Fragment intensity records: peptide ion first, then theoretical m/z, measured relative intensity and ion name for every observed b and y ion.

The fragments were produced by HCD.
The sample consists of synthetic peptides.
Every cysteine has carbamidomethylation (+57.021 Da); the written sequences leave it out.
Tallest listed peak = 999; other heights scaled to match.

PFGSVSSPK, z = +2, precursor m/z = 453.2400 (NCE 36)
[147.113,160] = y1
[244.166,999] = y2
[245.128,130] = b2
[302.150,70] = b3
[331.198,270] = y3
[389.182,60] = b4
[418.230,200] = y4
[517.298,50] = y5
[604.330,80] = y6
[661.352,549] = y7
[808.420,480] = y8

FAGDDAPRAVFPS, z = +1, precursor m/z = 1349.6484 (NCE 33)
[203.103,40] = y2
[219.113,10] = b2
[350.171,40] = y3
[391.161,10] = b4
[506.188,30] = b5
[577.225,60] = b6
[676.378,30] = y6
[773.430,170] = y7
[830.379,90] = b8
[844.468,999] = y8
[901.416,30] = b9
[959.495,400] = y9
[1000.485,30] = b10
[1074.521,20] = y10
[1131.543,20] = y11
[1147.553,50] = b11
[1202.580,10] = y12
[1244.606,20] = b12

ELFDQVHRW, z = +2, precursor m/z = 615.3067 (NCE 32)
[205.097,120] = y1
[243.134,430] = b2
[361.198,569] = y2
[363.196,50] = y5²⁺
[390.202,30] = b3
[420.709,160] = y6²⁺
[494.243,470] = y7²⁺
[498.257,939] = y3
[505.229,40] = b4
[513.262,170] = b8²⁺
[550.785,170] = y8²⁺
[597.326,529] = y4
[725.384,679] = y5
[840.411,999] = y6
[869.415,40] = b7
[987.480,949] = y7
[1025.516,60] = b8
[1100.564,40] = y8

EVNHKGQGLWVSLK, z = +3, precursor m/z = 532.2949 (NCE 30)
[147.113,924] = y1
[229.118,159] = b2
[260.197,330] = y2
[316.692,32] = y5²⁺
[347.229,670] = y3
[446.297,468] = y4
[482.254,53] = b9²⁺
[558.332,308] = y10²⁺
[575.294,138] = b10²⁺
[624.828,117] = b11²⁺
[626.862,436] = y11²⁺
[632.377,999] = y5
[668.344,64] = b12²⁺
[683.883,839] = y12²⁺
[724.886,53] = b13²⁺
[745.461,149] = y6
[802.482,414] = y7
[987.562,255] = y9
[1115.657,159] = y10

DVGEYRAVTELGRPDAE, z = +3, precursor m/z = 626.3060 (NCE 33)
[148.060,70] = y1
[215.103,130] = b2
[272.124,20] = b3
[431.177,40] = y4
[617.309,30] = b11²⁺
[644.300,190] = y6
[657.344,20] = y12²⁺
[723.870,30] = b13²⁺
[738.876,190] = y13²⁺
[757.384,110] = y7
[791.368,40] = b7
[803.397,30] = y14²⁺
[829.910,30] = b15²⁺
[831.908,999] = y15²⁺
[881.442,10] = y16²⁺
[886.427,70] = y8
[890.437,30] = b8
[987.474,70] = y9
[991.484,20] = b9
[1120.527,40] = b10

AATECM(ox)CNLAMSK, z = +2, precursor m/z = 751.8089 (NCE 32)
[143.081,240] = b2
[147.113,280] = y1
[234.145,999] = y2
[244.129,280] = b3
[365.185,679] = y3
[373.172,60] = b4
[436.222,589] = y4
[485.711,50] = y8²⁺
[533.202,10] = b5
[549.307,180] = y5
[565.727,390] = y9²⁺
[630.248,20] = y10²⁺
[663.349,160] = y6
[680.772,80] = y11²⁺
[716.290,20] = y12²⁺
[823.380,400] = y7
[970.415,260] = y8
[1130.446,430] = y9
[1259.489,180] = y10
[1360.536,70] = y11

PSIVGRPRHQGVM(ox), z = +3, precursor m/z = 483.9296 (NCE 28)
[166.053,110] = y1
[185.092,140] = b2
[298.176,30] = b3
[500.794,10] = b9²⁺
[527.272,90] = y9²⁺
[564.823,10] = b10²⁺
[576.806,250] = y10²⁺
[593.334,40] = b11²⁺
[633.348,480] = y11²⁺
[642.868,160] = b12²⁺
[676.864,999] = y12²⁺

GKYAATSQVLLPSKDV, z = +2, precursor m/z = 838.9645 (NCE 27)
[186.124,170] = b2
[349.187,90] = b3
[361.208,100] = y3
[420.224,100] = b4
[448.240,60] = y4
[491.261,100] = b5
[545.293,999] = y5
[592.309,50] = b6
[658.377,200] = y6
[679.341,20] = b7
[722.912,10] = b14²⁺
[771.461,70] = y7
[780.425,110] = b15²⁺
[807.400,30] = b8
[870.529,40] = y8
[906.468,80] = b9
[998.588,20] = y9
[1019.552,150] = b10
[1085.620,60] = y10
[1132.636,400] = b11
[1186.668,80] = y11
[1257.705,80] = y12
[1316.721,20] = b13
[1328.742,70] = y13
[1491.805,60] = y14

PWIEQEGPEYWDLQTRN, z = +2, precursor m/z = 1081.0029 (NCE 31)
[284.139,999] = b2
[289.162,30] = y2
[390.210,90] = y3
[397.223,280] = b3
[518.268,110] = y4
[526.266,200] = b4
[631.352,230] = y5
[654.325,100] = b5
[746.379,130] = y6
[783.367,110] = b6
[840.389,30] = b7
[932.458,120] = y7
[1014.976,20] = b16²⁺
[1066.484,30] = b9
[1095.522,100] = y8
[1229.547,30] = b10
[1321.617,190] = y10
[1378.639,350] = y11
[1507.681,110] = y12
[1530.654,20] = b12
[1635.740,40] = y13
[1877.866,30] = y15

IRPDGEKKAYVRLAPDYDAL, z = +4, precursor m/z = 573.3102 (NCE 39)
[132.102,999] = y1
[203.139,290] = y2
[270.192,290] = b2
[462.767,270] = b8²⁺
[471.937,60] = b12³⁺
[482.272,679] = b4
[498.285,260] = b9²⁺
[509.632,40] = b13³⁺
[533.311,210] = b14³⁺
[539.294,90] = b5
[579.817,80] = b10²⁺
[604.004,450] = b16³⁺
[629.351,40] = b11²⁺
[658.358,40] = b17³⁺
[668.336,470] = b6
[696.701,130] = b18³⁺
[707.402,140] = b12²⁺
[763.944,80] = b13²⁺
[796.431,490] = b7
[799.462,260] = b14²⁺
[905.502,659] = b16²⁺
[1044.547,220] = b18²⁺